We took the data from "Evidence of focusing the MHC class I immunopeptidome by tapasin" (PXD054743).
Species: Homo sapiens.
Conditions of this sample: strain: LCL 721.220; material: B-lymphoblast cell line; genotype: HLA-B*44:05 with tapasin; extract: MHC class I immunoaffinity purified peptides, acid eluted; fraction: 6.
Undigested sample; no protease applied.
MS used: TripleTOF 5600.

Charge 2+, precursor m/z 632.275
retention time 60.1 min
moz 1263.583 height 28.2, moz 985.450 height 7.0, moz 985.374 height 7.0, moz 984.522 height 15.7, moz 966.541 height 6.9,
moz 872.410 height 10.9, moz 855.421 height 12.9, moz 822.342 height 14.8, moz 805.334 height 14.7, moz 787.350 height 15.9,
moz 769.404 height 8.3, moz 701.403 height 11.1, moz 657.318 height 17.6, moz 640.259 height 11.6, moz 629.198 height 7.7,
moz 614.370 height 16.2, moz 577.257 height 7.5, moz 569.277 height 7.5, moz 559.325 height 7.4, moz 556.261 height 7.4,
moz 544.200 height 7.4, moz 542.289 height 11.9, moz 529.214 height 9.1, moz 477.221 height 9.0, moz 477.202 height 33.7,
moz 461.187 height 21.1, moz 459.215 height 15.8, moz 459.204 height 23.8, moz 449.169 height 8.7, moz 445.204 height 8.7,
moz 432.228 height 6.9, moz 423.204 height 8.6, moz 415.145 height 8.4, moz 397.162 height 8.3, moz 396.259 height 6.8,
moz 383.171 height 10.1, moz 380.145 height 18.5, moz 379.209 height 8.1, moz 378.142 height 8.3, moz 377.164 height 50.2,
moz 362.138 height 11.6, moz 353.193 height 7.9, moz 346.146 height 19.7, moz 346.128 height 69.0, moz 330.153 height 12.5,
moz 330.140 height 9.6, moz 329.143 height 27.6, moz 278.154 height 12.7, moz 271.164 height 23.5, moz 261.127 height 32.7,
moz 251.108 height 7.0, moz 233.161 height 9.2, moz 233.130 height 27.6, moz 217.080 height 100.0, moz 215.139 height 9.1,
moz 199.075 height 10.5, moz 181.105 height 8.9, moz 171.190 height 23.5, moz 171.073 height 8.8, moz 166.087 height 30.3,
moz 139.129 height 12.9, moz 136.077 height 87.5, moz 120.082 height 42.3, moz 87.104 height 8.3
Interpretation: SEELPYSEYF (confidence 0.99)
Modified residues: none
Formula: C59H78N10O21
Backbone bonds with an ion: 6 of 9
Source protein: Histone deacetylase 3 (HDAC3, O15379)
Protein positions: 320-329
Observed mass: 1262.535 Da
Residues the ladder does not order: S1-E2, Y6-E8
Interpreted peaks: [(120.082, "imm. F"), (136.077, "imm. Y"), (166.087, "y1"), (199.075, "b2-H2O"), (217.080, "b2"), (329.143, "y2"), (346.128, "b3"), (380.145, "internal YSE"), (459.204, "b4"), (556.261, "b5"), (640.259, "internal PYSEY"), (805.334, "y6")]